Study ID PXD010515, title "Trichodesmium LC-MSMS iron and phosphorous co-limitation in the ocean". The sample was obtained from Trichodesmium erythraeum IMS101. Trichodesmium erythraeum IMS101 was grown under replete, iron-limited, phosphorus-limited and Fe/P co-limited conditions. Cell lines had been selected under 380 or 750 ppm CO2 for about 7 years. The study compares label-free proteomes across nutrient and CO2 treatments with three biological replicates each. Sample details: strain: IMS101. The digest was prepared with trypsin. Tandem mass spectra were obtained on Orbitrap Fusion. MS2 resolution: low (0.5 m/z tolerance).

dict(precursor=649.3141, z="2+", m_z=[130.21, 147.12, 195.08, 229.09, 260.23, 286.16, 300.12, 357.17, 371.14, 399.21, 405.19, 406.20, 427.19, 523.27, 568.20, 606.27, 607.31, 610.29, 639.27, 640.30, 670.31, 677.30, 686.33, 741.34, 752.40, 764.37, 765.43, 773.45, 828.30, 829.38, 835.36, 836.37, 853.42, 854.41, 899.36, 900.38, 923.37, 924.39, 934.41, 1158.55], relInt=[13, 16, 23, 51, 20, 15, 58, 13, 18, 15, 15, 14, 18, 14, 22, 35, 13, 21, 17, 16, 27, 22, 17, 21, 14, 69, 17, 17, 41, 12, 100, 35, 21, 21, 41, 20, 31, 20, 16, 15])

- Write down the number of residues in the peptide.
  It contains 13 residues.

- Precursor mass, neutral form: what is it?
  The m/z less the proton mass (1.00728), all multiplied by 2, is 1296.614 Da.

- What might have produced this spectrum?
  LDAVASAGFGM[Oxidation]SR, probability 99%

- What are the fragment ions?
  {"b2": 229.09, "b3": 300.12, "y7++ or a4": 371.14, "b4": 399.21, "b7-H2O": 610.29, "y6": 670.31, "y7": 741.34, "y8": 828.30, "y8 M+1": 829.38, "y9": 899.36, "y9 M+1": 900.38}

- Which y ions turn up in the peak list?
  y6, y7, y8 and y9.

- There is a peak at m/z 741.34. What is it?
  Peak at m/z 741.34, assigned y7: the last 7 residues (AGFGMSR), charge 1+.